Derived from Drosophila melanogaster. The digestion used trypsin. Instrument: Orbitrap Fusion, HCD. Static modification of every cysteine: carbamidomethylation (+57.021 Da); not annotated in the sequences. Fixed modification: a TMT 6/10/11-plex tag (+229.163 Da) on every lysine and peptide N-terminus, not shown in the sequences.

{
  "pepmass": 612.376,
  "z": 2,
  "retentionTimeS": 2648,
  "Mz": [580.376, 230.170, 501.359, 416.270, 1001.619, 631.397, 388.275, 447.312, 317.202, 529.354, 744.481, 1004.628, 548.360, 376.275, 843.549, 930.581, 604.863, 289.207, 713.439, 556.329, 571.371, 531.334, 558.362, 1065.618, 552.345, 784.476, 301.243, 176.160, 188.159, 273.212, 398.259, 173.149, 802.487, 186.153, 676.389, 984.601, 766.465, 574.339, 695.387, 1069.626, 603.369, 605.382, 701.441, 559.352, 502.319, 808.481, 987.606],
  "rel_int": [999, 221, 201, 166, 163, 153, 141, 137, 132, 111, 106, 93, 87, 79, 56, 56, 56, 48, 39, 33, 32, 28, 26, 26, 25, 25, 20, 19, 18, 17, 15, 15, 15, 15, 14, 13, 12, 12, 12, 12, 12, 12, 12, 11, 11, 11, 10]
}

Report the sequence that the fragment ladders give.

The precursor sits at m/z 612.376 with charge 2+, so the neutral mass is 1222.737 Da.

y series, C-terminal end first, starting from the mass of water plus a proton (19.018):
y1 376.275: +357.257 = K(+229.16)
y2 447.312: +71.037 = A
y3 548.360: +101.048 = T
y5 808.481: +260.121 = tentatively L/I + M(+15.99), or P + Y, order unknown
Delta mass, final y ion to intact peptide (MH+): 415.26 = tentatively S + V, after taking off the terminal +229.16, order unknown

The b series is read from the N-terminus and starts from a proton (1.007):
b1 317.202: +316.195 = S with the terminal +229.16
b2 416.270: +99.068 = V
b3 529.354: +113.084 = L/I
b4 676.389: +147.035 = M(+15.99)
Subtracting water and the last b ion from MH+: 529.35 = a gap (residues unknown)

The spectrum is assigned to SVIM[Oxidation]TAK, calculated mass 1222.736 Da. Note that the steps do not separate L from I.

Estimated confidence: highly likely, 95%
Fragment matches: cleaved tag = 230.17; a1 = 289.21; b1 = 317.20; y1 = 376.28; a2 = 388.28; b2-H2O = 398.26; b2 = 416.27; y2 = 447.31; a3 = 501.36; b3 = 529.35; y3-NH3 = 531.33; y3 = 548.36; prec-CH4SO^2+ = 580.38; prec-H2O^2+ = 603.37; y4-CH4SO = 631.40; b4 = 676.39; b5-CH4SO = 713.44; y5-CH4SO = 744.48; b6-CH4SO = 784.48; y5 = 808.48; y6-CH4SO = 843.55